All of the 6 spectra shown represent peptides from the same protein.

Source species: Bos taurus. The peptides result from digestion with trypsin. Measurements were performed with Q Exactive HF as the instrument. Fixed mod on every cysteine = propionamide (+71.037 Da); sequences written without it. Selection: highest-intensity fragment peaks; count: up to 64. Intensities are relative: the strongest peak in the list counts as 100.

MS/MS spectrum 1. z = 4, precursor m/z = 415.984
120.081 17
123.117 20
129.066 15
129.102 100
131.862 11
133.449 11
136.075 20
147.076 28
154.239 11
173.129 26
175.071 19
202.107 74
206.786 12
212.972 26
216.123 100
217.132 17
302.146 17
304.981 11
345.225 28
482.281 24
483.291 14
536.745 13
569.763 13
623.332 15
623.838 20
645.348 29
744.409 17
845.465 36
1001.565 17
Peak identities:
345.225	y3
482.281	y4
645.348	y5
744.409	y6
845.465	y7
1001.565	y9
623.332	y11 2+
175.071	b2
147.076	a2
120.081	imm. F
136.075	imm. Y
623.838	y11 2+ iso1
Candidates:
1. SSLKPFGVTVYHGLR (confidence 0.99)

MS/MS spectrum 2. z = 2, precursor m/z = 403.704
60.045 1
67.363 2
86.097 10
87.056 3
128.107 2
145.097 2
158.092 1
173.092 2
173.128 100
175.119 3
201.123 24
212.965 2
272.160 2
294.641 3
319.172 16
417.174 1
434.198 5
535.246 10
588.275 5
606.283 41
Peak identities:
175.119	y1
319.172	y3
434.198	y4
535.246	y5
606.283	y6
201.123	b2
272.160	b3
158.092	y1-NH3
417.174	y4-NH3
588.275	y6-H2O
294.641	y6-H2O 2+
60.045	a1
173.128	a2
145.097	internal AT-CO
173.092	internal AT
86.097	imm. L/I
Candidates:
1. SIATDGSR (confidence 0.99)

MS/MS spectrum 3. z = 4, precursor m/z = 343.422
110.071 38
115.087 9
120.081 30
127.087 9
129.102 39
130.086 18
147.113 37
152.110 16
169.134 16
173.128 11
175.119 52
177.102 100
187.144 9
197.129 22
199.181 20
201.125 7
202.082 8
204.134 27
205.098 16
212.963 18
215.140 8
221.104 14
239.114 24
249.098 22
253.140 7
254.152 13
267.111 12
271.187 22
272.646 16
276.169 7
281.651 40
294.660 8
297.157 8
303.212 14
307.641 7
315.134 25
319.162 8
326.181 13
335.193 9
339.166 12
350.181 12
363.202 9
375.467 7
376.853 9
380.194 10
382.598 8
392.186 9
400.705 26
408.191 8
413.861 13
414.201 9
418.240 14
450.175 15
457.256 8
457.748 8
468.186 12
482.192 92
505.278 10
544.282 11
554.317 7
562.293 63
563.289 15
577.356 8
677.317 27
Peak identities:
147.113	y1
303.212	y2
152.110	y2 2+
418.240	y3
505.278	y4
253.140	y4 2+
562.293	y5
281.651	y5 2+
677.317	y6
339.166	y6 2+
376.853	y10 3+
380.194	b3
129.102	y1-H2O
130.086	y1-NH3
544.282	y5-H2O
272.646	y5-H2O 2+
215.140	a2
468.186	internal EHSN
110.071	imm. H
Candidates:
1. IEHSNLDGSDRK (confidence 0.99)

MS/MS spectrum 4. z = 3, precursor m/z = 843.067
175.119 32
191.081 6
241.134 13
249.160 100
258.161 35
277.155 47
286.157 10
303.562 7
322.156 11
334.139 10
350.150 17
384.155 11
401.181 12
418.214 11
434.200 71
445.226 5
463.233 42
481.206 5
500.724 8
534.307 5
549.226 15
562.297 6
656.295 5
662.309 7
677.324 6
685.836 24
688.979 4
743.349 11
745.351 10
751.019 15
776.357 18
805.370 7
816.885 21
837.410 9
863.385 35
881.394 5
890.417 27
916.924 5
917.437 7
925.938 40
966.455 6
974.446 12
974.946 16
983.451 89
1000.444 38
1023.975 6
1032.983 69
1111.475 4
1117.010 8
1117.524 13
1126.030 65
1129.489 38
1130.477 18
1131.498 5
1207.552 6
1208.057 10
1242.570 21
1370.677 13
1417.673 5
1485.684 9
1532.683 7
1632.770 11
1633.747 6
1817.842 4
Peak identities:
175.119	y1
434.200	y4
549.226	y5
662.309	y6
776.357	y7
863.385	y8
1000.444	y9
500.724	y9 2+
1129.489	y10
1242.570	y11
1370.677	y12
685.836	y12 2+
1485.684	y13
743.349	y13 2+
1632.770	y14
816.885	y14 2+
890.417	y15 2+
925.938	y16 2+
983.451	y17 2+
1032.983	y18 2+
1126.030	y19 2+
751.019	y19 3+
1207.552	y20 2+
805.370	y20 3+
277.155	b2
463.233	b3
562.297	b4
677.324	b5
1111.475	y10-H2O
916.924	y16-H2O 2+
974.446	y17-H2O 2+
1023.975	y18-H2O 2+
1117.010	y19-H2O 2+
445.226	b3-H2O
249.160	a2
534.307	a4
258.161	internal WV-CO
286.157	internal WV
322.156	internal YW-CO
334.139	internal DAF
350.150	internal YW
401.181	internal WVD
481.206	internal DAFF
974.946	y17-H2O 2+ iso1
1208.057	y20 2+ iso1
Candidates:
1. LYWVDAFFDKIEHSNLDGSDR (confidence 0.99)

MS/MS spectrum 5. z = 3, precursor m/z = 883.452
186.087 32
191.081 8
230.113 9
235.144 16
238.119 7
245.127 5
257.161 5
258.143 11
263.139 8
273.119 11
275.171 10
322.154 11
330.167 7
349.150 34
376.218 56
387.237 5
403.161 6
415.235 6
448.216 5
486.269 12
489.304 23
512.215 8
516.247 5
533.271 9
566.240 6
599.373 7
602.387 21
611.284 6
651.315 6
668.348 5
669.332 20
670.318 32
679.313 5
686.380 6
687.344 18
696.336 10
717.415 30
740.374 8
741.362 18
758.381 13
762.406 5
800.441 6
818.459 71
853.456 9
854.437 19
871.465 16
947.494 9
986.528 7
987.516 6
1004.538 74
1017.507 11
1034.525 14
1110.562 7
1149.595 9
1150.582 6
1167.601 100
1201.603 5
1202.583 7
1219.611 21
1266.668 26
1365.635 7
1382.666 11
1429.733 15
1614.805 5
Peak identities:
275.171	y2
376.218	y3
489.304	y4
602.387	y5
717.415	y6
818.459	y7
1004.538	y8
1167.601	y9
1266.668	y10
1429.733	y11
1614.805	y13
186.087	b2
273.119	b3
687.344	b7
758.381	b8
871.465	b9
1034.525	b10
1219.611	b12
1382.666	b13
257.161	y2-H2O
258.143	y2-NH3
986.528	y8-H2O
987.516	y8-NH3
1149.595	y9-H2O
1150.582	y9-NH3
669.332	b7-H2O
670.318	b7-NH3
740.374	b8-H2O
741.362	b8-NH3
853.456	b9-H2O
854.437	b9-NH3
1017.507	b10-NH3
1201.603	b12-H2O
1202.583	b12-NH3
1365.635	b13-NH3
230.113	internal TQ
235.144	internal YV-CO
245.127	internal PF
263.139	internal YV
330.167	internal TDL
349.150	internal YGQ
403.161	internal WTD
415.235	internal PFGL
448.216	internal GQYV
486.269	internal PFGLA
512.215	internal YGQY
516.247	internal WTDL
Candidates:
1. ANSPFGLAIYGQYVYWTDLLTQK (confidence 0.99)

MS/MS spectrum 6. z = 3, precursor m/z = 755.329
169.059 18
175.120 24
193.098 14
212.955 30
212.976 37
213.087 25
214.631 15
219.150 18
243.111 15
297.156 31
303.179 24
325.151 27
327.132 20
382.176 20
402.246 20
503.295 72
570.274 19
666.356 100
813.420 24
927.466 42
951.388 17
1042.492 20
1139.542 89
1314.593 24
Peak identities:
175.120	y1
303.179	y2
402.246	y3
503.295	y4
666.356	y5
813.420	y6
927.466	y7
1042.492	y8
1139.542	y9
570.274	y9 2+
951.388	b9
169.059	b2-H2O
325.151	b4-H2O
382.176	b5-H2O
213.087	internal PD
327.132	internal PDN
Candidates:
1. EGGVGFTCECPDNFYTVQR (confidence 0.99)

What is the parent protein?
Low-density lipoprotein receptor-related protein 2 (LRP2, F1N6H1).